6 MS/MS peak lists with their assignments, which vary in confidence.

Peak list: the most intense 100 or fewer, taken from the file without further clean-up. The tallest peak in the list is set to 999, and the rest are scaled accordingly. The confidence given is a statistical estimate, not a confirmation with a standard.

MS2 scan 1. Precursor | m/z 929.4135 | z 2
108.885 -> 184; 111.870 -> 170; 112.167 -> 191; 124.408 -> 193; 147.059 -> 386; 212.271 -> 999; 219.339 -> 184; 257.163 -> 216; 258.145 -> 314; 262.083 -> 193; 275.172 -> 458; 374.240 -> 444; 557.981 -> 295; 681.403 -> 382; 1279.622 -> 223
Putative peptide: DDC[+71.0371]GTQAYHDHGIVQK, 60%
Marked peaks:
257.163 → y2-H2O
258.145 → y2-NH3
275.172 → y2
374.240 → y3
681.403 → y6

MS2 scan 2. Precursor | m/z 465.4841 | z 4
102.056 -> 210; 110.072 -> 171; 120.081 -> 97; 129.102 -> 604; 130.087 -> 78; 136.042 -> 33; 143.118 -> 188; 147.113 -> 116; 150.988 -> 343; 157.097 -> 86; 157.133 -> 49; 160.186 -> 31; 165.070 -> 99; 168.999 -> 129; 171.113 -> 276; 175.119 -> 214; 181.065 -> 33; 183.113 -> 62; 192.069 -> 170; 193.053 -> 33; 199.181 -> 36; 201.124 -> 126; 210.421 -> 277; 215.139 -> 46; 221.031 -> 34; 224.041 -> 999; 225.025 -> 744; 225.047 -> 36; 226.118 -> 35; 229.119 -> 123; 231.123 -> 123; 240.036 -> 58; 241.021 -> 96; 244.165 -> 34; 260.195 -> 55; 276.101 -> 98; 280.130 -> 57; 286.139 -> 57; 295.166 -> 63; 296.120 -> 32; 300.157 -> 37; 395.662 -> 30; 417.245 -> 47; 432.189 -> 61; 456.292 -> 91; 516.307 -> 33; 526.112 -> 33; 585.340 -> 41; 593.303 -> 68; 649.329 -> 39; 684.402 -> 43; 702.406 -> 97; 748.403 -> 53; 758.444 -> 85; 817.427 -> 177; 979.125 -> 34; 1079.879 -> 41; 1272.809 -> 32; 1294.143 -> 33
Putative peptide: M[Oxidation]QGVEIGDKHVEVM[Oxidation]VR, 90%
Precursor mass error: -0.2 ppm
Protein's organism: Bacillus subtilis
Order taken from the database: M1-Q2, G3-V4, E5-I6, G7-H10, E12-V15
Marked peaks:
102.056 → imm. E
110.072 → imm. H
175.119 → y1
276.101 → b2
432.189 → b4
456.292 → y4-CH4SO
593.303 → y10++
649.329 → y5
684.402 → y6-CH4SO
748.403 → y6

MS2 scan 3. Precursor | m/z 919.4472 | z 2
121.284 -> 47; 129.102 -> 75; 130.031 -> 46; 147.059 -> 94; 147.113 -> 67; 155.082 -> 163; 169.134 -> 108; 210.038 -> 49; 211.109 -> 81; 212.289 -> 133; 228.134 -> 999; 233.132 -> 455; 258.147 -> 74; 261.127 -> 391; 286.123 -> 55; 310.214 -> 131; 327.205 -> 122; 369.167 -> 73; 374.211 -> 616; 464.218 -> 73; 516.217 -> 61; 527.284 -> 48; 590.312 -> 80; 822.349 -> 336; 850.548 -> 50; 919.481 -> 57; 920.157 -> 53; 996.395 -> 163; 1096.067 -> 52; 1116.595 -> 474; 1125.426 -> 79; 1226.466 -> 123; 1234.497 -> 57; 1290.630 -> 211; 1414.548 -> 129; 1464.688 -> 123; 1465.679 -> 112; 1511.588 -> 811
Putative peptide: M[+15.9949]LIC[+71.0371]C[+71.0371]PTNITSVEQK, 90%
Protein's organism: Bacillus subtilis
Marked peaks:
129.102 → y1-H2O
147.113 → y1
233.132 → a2
258.147 → y2-NH3
261.127 → b2
310.214 → b3-CH4SO
374.211 → b3
527.284 → int PTNIT
590.312 → y5
1116.595 → y10
1290.630 → y11
1464.688 → y12
1465.679 → y12 isotope

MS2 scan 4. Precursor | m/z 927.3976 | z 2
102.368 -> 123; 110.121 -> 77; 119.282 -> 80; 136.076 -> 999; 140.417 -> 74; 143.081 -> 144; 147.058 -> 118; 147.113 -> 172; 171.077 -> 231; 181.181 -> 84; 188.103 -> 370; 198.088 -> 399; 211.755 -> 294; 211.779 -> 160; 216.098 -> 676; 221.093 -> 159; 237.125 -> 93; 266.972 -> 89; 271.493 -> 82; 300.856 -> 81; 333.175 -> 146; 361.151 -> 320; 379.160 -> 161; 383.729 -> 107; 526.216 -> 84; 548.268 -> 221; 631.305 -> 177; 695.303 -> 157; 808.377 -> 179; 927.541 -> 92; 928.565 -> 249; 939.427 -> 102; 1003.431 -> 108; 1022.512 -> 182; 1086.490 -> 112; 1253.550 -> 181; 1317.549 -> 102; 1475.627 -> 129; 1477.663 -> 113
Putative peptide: NTYGTGC[+71.0371]FMLM[+15.9949]NTGEK, 90%
Protein's organism: Bacillus subtilis
Marked peaks:
136.076 → imm. Y
147.113 → y1
188.103 → a2
198.088 → b2-H2O
216.098 → b2
221.093 → int YG
333.175 → y3
361.151 → b3-H2O
379.160 → b3
548.268 → y5
631.305 → y6-CH4SO
695.303 → y6
808.377 → y7
939.427 → y8
1086.490 → y9
1317.549 → y11
1475.627 → y13

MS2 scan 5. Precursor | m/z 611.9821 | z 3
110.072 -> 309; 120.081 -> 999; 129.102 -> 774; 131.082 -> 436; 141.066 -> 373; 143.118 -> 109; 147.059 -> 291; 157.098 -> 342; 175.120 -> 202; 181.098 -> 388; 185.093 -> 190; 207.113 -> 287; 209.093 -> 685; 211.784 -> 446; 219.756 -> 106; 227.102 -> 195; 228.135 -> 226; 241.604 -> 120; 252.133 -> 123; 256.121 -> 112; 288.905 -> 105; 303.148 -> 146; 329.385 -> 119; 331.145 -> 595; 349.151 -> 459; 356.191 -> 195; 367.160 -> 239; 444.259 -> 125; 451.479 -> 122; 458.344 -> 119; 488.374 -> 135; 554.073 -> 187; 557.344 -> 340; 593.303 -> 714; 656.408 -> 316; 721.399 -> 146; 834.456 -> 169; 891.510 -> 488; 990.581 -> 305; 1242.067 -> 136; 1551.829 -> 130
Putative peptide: [-17.0265]-QPASFC[+71.0371]GVVGLKPTYGR, 90%
Protein's organism: Bacillus subtilis
Marked peaks:
120.081 → imm. F
175.120 → y1
181.098 → a2
209.093 → b2
252.133 → a3
331.145 → int C[+71.0371]GV
349.151 → b4-H2O
367.160 → b4
593.303 → y5
721.399 → y6
891.510 → y8
990.581 → y9

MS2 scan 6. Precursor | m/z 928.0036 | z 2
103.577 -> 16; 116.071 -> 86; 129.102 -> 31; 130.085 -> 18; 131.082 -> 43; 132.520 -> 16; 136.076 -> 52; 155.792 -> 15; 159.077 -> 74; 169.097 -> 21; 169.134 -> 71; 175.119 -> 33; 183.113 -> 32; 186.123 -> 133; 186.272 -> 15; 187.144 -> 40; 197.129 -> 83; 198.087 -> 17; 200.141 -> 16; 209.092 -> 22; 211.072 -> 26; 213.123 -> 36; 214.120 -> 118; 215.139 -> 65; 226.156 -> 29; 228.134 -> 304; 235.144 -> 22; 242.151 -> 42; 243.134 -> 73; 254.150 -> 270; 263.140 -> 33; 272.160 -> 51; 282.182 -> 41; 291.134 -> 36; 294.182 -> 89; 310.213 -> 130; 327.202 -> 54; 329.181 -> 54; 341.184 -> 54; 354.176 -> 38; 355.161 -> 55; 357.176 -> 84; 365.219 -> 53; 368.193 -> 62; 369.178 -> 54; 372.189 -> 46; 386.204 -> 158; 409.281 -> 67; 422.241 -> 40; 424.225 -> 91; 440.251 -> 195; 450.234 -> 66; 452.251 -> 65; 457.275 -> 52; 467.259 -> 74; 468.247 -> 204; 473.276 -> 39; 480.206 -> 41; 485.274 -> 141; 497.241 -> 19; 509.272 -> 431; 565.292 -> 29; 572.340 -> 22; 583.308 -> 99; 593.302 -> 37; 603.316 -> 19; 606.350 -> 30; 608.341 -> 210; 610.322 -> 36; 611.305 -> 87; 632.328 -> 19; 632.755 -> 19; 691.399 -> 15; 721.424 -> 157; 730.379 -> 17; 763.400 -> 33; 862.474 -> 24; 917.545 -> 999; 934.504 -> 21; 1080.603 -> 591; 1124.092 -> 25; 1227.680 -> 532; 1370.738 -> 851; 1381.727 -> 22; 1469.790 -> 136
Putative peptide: none found

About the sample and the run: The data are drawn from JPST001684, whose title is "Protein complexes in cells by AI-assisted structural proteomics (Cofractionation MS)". The sample derives from Bacillus subtilis subsp. subtilis str. 168. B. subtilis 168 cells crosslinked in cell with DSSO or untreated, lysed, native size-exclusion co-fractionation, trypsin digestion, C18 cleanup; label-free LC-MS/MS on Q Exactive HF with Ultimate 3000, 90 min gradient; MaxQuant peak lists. Cleaved with trypsin.